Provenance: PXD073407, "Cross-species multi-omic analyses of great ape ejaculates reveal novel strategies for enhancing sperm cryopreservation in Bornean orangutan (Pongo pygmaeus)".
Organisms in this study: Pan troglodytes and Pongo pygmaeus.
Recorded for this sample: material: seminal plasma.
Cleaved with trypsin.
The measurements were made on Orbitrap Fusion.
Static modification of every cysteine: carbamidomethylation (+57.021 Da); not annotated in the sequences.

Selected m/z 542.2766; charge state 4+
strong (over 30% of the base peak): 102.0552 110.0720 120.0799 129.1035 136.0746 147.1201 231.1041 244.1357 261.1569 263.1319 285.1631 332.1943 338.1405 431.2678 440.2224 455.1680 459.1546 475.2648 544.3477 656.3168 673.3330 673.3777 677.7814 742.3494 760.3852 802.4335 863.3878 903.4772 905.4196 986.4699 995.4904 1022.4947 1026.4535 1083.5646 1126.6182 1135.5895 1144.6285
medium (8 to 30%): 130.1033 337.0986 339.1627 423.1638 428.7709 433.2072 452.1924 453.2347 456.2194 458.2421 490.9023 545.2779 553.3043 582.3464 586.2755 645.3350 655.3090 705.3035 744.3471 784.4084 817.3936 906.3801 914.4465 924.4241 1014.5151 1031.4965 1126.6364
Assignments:
| m/z | ion |
|---|---|
| 332.1943 | y(3) |
| 903.4772 | y(8) |
| 129.1035 | y(1)-H2O |
| 136.0746 | imm(Y) |
| 102.0552 | imm(E) |
| 544.3477 | y(5) |
| 261.1569 | y(2) |
| 431.2678 | y(4) |
| 673.3777 | y(6) |
| 1083.5646 | precursor++ |
| 802.4335 | y(7) |
| 440.2224 | b(5)-H2O |
| 1022.4947 | b(10) |
| 742.3494 | b(8)-H2O |
| 120.0799 | b(2)-H2O++ |
| 673.3330 | b(7) |
| 1144.6285 | y(10) |
| 1126.6182 | y(10)-H2O |
| 905.4196 | b(9)-H2O |
| 1135.5895 | b(11) |
| 784.4084 | y(7)-H2O |
| 1014.5151 | y(9)-NH3 |
| 645.3350 | a(7) |
| 655.3090 | b(7)-H2O |
| 458.2421 | b(5) |
| 906.3801 | b(9)-NH3 |
Peptide: KQGGSQSSYVLQTEELVANK (0.99)
Formula: C92H152N26O34
Theoretical neutral mass: 2165.0964 Da
Explained intensity: 52%
Backbone bonds with an ion: 11 of 19
Precursor neutral mass: 2165.077 Da
Residues whose order the peaks leave open: K1-S5, Q6-S7, S8-V10, N19-K20